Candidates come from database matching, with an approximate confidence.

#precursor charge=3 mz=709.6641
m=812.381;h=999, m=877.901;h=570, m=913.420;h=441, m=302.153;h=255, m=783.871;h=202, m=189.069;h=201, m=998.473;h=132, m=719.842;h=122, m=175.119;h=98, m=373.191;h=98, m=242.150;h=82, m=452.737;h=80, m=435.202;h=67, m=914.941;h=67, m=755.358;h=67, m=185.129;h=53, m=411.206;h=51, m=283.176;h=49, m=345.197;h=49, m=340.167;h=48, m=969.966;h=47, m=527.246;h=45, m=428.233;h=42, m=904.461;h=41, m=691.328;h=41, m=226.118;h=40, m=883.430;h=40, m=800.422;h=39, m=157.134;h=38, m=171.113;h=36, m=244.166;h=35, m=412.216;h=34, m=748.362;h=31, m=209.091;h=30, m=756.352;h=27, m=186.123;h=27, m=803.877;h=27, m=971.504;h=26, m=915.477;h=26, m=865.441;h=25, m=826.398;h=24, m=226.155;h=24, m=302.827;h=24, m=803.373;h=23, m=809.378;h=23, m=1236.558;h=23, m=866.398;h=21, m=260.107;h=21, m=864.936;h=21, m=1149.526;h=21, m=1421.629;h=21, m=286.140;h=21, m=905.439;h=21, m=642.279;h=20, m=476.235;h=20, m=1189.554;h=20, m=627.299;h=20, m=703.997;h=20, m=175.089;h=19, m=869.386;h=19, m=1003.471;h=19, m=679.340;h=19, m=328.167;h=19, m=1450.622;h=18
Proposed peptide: MGLAMGGAGGASFDRAIEMER, very high, 99%
Modifications: none
Chemical formula: C87H143N27O29S3
Error: -0.1 ppm
Explained intensity: 79%
Cleavages seen: 14 of 20
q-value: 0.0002
Organism: Mus musculus
Order taken from the database: G10-A11, S12-D14, A16-E18, M19-E20
Interpreted peaks:
157.134: internal-LA-CO
171.113: internal-GL
175.119: y1+
185.129: internal-LA
189.069: b2+
242.150: internal-GLA
260.107: internal-AMG
302.153: b3+
345.197: a4+
373.191: b4+
435.202: y3+
452.737: y7++
627.299: y10++
691.328: y12++
719.842: y13++
748.362: y6+
755.358: y14++
783.871: y15++
803.373: y16-H2O++
803.877: y16-H2O++ isotope
812.381: y16++
869.386: y17-NH3++
877.901: y17++
904.461: y7+
913.420: y18++
969.966: y19++
998.473: y20++
1149.526: y9-NH3+
1236.558: y10-NH3+

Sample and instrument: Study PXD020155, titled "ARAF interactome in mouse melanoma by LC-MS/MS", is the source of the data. The sample derives from Mus musculus. Experimental condition: strain: NRAS-mutated mouse melanoma cells; material: cultured melanoma cells; medium: HAM F-12 with 10% fetal bovine serum; extract: anti-ARAF immunoprecipitation, on-bead tryptic digest. Digestion protease: trypsin. The mass spectrometer used was Q Exactive HF-X, with HCD as the fragmentation method.